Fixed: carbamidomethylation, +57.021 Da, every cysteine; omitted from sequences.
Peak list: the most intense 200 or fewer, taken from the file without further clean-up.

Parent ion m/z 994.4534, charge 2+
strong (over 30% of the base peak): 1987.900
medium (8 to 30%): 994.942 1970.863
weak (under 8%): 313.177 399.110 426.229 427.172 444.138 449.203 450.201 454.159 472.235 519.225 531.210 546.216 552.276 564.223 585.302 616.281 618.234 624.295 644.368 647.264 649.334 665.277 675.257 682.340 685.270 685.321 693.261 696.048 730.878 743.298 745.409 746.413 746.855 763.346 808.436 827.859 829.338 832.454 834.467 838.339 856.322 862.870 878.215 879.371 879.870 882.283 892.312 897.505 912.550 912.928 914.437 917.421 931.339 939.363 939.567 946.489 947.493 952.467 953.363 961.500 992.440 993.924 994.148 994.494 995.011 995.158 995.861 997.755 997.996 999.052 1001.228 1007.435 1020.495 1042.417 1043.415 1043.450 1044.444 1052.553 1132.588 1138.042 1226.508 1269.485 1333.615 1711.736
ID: YLGDDEYWNSTQEVLR (very strong)
Chemical formula: C88H126N22O31 | Cleavages seen: 11 of 15 | Neutral mass: 1986.892 Da | Residues the ladder does not order: Q12-R16
Fragment matches:
| m/z | ion |
|---|---|
| 449.20 | b4 |
| 546.22 | b5-H2O |
| 564.22 | b5 |
| 644.37 | y5 |
| 665.28 | a6 |
| 675.26 | b6-H2O |
| 693.26 | b6 |
| 745.41 | y6 |
| 827.86 | y13(2+) |
| 832.45 | y7 |
| 838.34 | b7-H2O |
| 856.32 | b7 |
| 912.93 | y15(2+) |
| 946.49 | y8 |
| 1042.42 | b8 |
| 1043.42 | b8 iso1 |
| 1132.59 | y9 |
| 1711.74 | y14 |
| 1987.90 | precursor |

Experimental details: For digestion, trypsin was used.